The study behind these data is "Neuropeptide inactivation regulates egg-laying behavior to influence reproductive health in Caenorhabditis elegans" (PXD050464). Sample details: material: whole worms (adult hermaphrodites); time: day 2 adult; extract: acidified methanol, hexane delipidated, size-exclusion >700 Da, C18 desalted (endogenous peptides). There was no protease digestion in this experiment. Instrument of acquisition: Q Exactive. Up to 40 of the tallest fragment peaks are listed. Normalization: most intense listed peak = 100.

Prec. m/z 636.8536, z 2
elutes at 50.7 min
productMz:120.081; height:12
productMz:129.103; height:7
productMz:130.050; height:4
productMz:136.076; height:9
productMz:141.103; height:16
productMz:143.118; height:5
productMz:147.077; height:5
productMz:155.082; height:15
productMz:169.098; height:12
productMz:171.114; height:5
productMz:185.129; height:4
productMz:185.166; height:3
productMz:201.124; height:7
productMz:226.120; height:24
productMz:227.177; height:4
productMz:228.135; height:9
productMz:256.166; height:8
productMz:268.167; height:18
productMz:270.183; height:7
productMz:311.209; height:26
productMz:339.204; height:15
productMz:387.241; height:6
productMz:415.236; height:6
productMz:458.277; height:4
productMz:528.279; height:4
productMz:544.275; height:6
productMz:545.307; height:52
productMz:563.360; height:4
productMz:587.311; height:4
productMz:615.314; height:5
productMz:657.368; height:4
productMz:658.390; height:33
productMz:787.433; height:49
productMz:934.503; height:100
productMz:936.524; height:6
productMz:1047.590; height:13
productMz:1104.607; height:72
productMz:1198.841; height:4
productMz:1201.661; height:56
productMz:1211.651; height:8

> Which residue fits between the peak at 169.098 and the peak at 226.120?
It works out to 57.022, which fits glycine (G) (residue mass 57.021).

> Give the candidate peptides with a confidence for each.
APGLFELPSRSV 0.99

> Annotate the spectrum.
120.081: F immonium, 141.103: a2, 143.118: internal GL-28, 155.082: internal PG, 169.098: b2, 171.114: internal GL, 226.120: b3, 268.167: internal PGL, 311.209: a4, 339.204: b4, 415.236: internal PGLF, 528.279: y5-17, 544.275: internal PGLFE, 545.307: y5, 615.314: b6, 657.368: internal PGLFEL, 658.390: y6, 787.433: y7, 934.503: y8, 1047.590: y9, 1104.607: y10, 1201.661: y11